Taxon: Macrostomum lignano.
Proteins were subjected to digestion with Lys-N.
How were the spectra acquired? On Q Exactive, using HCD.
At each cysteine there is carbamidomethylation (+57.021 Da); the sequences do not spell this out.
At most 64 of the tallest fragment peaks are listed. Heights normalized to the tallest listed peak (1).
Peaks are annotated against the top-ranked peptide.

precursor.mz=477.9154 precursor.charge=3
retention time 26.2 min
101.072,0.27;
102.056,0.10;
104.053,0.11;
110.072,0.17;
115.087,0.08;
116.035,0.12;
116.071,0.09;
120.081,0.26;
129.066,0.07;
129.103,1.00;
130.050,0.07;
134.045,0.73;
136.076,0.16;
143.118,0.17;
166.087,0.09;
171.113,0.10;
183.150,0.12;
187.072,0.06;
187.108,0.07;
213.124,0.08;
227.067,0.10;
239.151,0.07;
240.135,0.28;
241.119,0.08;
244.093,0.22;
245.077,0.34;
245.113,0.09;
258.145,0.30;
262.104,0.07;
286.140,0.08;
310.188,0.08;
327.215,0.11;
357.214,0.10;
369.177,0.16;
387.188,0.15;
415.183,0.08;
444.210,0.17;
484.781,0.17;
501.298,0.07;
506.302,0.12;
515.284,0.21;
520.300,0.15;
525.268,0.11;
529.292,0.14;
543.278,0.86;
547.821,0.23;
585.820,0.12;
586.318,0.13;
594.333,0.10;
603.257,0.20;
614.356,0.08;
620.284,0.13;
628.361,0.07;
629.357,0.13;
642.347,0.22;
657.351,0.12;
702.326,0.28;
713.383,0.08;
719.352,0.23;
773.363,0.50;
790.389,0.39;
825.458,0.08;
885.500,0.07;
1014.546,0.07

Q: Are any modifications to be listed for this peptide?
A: No, none.

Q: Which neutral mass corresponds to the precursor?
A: Computed: 1430.724 Da. Method: (m/z − 1.00728) × 3.

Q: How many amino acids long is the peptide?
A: Length: 13 residues.

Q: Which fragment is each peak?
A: 134.045 y1; 262.104 y2; 620.284 y5; 719.352 y6; 790.389 y7; 258.145 b2; 387.188 b3; 444.210 b4; 543.278 b5; 642.347 b6; 713.383 b7; 484.781 b9²⁺; 520.300 b10²⁺; 585.820 b11²⁺; 116.035 y1-H2O; 244.093 y2-H2O; 245.077 y2-NH3; 603.257 y5-NH3; 702.326 y6-NH3; 773.363 y7-NH3; 240.135 b2-H2O; 241.119 b2-NH3; 369.177 b3-H2O; 525.268 b5-H2O; 515.284 a5; 614.356 a6; 143.118 int. VA-CO; 171.113 int. VA; 187.072 int. EG; 286.140 int. EGV; 327.215 int. AVR; 415.183 int. EEGV; 101.072 imm(Q); 102.056 imm(E); 104.053 imm(M); 586.318 b11²⁺ iso1

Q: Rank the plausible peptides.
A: KEEGVVAVRAMQD
Conf.: 99%
Could also be: none